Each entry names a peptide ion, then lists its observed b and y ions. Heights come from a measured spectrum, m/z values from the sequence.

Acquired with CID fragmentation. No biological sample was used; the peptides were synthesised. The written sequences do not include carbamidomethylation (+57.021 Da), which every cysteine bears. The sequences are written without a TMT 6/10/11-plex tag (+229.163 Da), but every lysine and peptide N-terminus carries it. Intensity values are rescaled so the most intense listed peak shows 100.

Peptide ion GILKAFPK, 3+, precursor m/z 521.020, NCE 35
188.642 2 y1++
287.192 7 b1
376.276 12 y1
400.276 12 b2
435.812 39 b4++
471.331 44 b5++
473.328 100 y2
513.360 7 b3
524.850 2 y5++
544.865 83 b6++
581.392 31 y6++
593.392 3 b7++
620.397 14 y3
637.934 13 y7++
691.434 16 y4
870.618 2 b4
941.655 3 b5
1048.692 1 y5
1088.723 8 b6

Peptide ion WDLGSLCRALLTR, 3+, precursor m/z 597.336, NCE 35
175.119 4 y1
276.167 3 y2
389.251 6 y3
416.250 4 b1
501.797 1 y8++
502.335 10 y4
531.276 85 b2
545.313 2 y9++
573.372 23 y5
609.319 8 b8++
630.366 100 y11++
644.361 12 b3
687.880 13 y12++
757.921 16 b11++
788.414 12 b5
808.445 22 b12++
901.498 6 b6
1061.529 1 b7

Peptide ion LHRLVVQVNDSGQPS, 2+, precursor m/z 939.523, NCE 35
343.254 3 b1
475.215 1 y5
480.313 1 b2
538.351 6 b7++
587.885 4 b8++
636.414 3 b3
644.906 8 b9++
702.420 65 b10++
704.285 3 y7
745.936 6 b11++
749.498 8 b4
768.400 2 y14++
774.446 13 b12++
803.353 1 y8
838.476 100 b13++
848.567 14 b5
887.002 15 b14++
947.635 10 b6
1030.480 1 y10
1075.694 9 b7
1174.762 11 b8
1288.805 4 b9
1403.832 5 b10
1535.792 2 y14
1547.885 2 b12
1675.944 6 b13

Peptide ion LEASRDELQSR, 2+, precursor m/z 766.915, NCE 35
262.151 3 y2
343.254 5 b1
390.210 3 y3
393.737 1 b5++
451.251 7 b6++
472.297 29 b2
503.294 47 y4
531.270 11 y9++
543.334 5 b3
572.314 3 b8++
595.792 4 y10++
630.366 9 b4
632.336 100 y5
636.343 12 b9++
679.859 25 b10++
747.363 25 y6
786.467 15 b5
901.494 87 b6
903.464 4 y7
990.496 4 y8
1030.537 31 b7
1061.533 12 y9
1143.621 3 b8
1190.576 3 y10
1271.679 5 b9
1358.711 12 b10

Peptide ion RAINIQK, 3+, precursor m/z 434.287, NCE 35
193.639 9 b1++
229.158 9 b2++
252.671 3 y2++
285.700 5 b3++
309.213 2 y3++
342.721 43 b4++
366.234 3 y4++
376.276 100 y1
386.271 9 b1
399.263 21 b5++
422.776 43 y5++
457.308 5 b2
458.295 3 y6++
463.293 47 b6++
504.334 95 y2
570.393 5 b3
617.418 22 y3
684.435 16 b4
731.461 5 y4
797.519 5 b5
844.545 3 y5
925.578 5 b6

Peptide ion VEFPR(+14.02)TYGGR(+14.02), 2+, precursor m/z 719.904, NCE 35
246.156 1 y2
303.178 3 y3
329.239 23 b1
369.206 1 y6++
417.733 6 y7++
436.763 3 b5++
458.281 63 b2
466.241 8 y4
487.287 3 b6++
491.267 100 y8++
555.788 4 y9++
567.289 17 y5
568.819 4 b7++
597.329 3 b8++
605.350 35 b3
625.840 21 b9++
702.402 31 b4
834.458 13 y7
872.519 7 b5
973.567 4 b6
981.526 30 y8
1110.569 5 y9
1136.630 6 b7
1193.652 2 b8
1250.673 19 b9